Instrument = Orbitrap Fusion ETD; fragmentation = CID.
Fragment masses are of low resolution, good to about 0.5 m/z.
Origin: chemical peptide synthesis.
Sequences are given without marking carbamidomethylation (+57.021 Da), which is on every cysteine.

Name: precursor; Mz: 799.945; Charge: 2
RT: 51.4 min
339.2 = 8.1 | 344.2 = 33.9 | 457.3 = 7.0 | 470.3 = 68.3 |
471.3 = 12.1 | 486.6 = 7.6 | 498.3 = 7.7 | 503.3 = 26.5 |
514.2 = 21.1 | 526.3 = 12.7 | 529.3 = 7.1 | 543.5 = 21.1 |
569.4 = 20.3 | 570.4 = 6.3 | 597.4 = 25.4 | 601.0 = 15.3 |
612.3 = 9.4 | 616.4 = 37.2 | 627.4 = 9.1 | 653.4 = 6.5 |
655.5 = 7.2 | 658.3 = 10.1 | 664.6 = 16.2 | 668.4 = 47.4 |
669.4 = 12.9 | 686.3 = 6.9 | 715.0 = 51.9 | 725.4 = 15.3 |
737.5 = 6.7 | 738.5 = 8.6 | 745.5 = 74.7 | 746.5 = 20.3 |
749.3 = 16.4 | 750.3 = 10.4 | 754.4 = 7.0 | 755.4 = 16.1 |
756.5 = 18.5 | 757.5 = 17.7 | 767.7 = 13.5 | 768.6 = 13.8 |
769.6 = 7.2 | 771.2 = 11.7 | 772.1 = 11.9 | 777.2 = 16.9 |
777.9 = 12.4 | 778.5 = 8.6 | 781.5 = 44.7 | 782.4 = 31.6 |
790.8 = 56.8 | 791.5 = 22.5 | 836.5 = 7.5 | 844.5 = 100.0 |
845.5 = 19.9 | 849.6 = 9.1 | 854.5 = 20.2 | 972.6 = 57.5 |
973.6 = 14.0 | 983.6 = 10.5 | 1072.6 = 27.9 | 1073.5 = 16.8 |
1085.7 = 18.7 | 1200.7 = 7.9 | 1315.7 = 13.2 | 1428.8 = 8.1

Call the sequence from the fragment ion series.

The precursor appears at m/z 799.945 with charge 2+; its neutral mass is 1597.875 Da.

We read the y series from the C-terminus, starting from water plus a proton (19.018):
y(n) 503.3: +484.3 = an unresolved gap
y(n) 616.4: +113.1 = L/I
y(n) 745.5: +129.1 = E
y(n) 844.5: +99.0 = V
y(n) 972.6: +128.1 = K/Q
y(n) 1085.7: +113.1 = L/I
y(n) 1200.7: +115.0 = D
y(n) 1315.7: +115.0 = D
y(n) 1428.8: +113.1 = L/I
Interval from the last y ion to the full peptide (MH+): 170.1 = a gap that fits A + V, or G + L/I (order open)

b-ion series, N-terminus onward, starting at 1.007 (a proton):
b(n) 514.2: +513.2 = an unresolved gap
b(n) 627.4: +113.2 = L/I
b(n) 755.4: +128.0 = K/Q
b(n) 854.5: +99.1 = V
b(n) 983.6: +129.1 = E

Combined: [170.1 Da]LDDL(K/Q)VEL[484.3 Da]. These steps give only the mass of each gap. Mass does not tell L from I, so L stands for either.

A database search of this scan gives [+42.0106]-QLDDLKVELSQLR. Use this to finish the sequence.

[+42.0106]-Q accounts for the 170.1 gap (calc. 170.069).
SQLR accounts for the 484.3 gap (calc. 484.276).
Total: 1597.868 Da calculated, 1597.875 Da from the precursor.

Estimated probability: 85%
Fragment assignments: y4 503.3; b4 514.2; y9²⁺ 543.5; y10²⁺ 601.0; y5 616.4; b5 627.4; y11²⁺ 658.3; y12²⁺ 715.0; b6-H2O 737.5; b6-NH3 738.5; y6 745.5; y6 13C 746.5; b6 755.4; prec-H2O²⁺ 790.8; b7-H2O 836.5; y7 844.5; y7 13C 845.5; b7 854.5; y8 972.6; y8 13C 973.6; b8 983.6; y9 1085.7; y10 1200.7; y11 1315.7; y12 1428.8